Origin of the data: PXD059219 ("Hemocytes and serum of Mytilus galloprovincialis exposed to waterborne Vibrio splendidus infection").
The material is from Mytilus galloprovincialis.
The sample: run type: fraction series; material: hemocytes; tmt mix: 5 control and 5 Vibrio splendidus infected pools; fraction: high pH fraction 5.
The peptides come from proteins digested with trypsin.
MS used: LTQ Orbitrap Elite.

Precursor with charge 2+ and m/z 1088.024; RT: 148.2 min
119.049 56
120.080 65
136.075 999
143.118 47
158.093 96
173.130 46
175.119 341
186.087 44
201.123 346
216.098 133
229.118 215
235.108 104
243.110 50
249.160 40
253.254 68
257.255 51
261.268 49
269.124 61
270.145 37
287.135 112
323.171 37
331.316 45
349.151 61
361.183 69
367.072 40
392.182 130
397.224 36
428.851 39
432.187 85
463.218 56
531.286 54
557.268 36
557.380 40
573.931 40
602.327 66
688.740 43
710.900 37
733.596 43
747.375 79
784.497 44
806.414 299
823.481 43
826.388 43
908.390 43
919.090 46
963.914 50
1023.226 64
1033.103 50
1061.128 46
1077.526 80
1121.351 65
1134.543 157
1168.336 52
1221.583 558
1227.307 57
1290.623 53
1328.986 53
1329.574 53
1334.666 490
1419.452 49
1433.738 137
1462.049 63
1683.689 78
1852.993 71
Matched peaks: 175.119 y1 +R | 361.183 y3 +AD | 531.286 y5 +GI | 602.327 y6 +A | 229.118 b2 +DL | 392.182 b3 +Y | 463.218 b4 +A | 158.093 y1-NH3 | 1077.526 y11-CH4SO | 1221.583 y13-CH4SO | 1334.666 y14-CH4SO | 1433.738 y15-CH4SO | 201.123 a2 | 269.124 internal ANT-H2O | 287.135 internal ANT | 349.151 internal YAN | 120.080 Imm-F | 136.075 Imm-Y
Sequence: DLYANTVLSGGSTM[+15.9949]FAGIADR (prob. 60%) or other (prob. 40%)
Precursor neutral mass: 2174.033 Da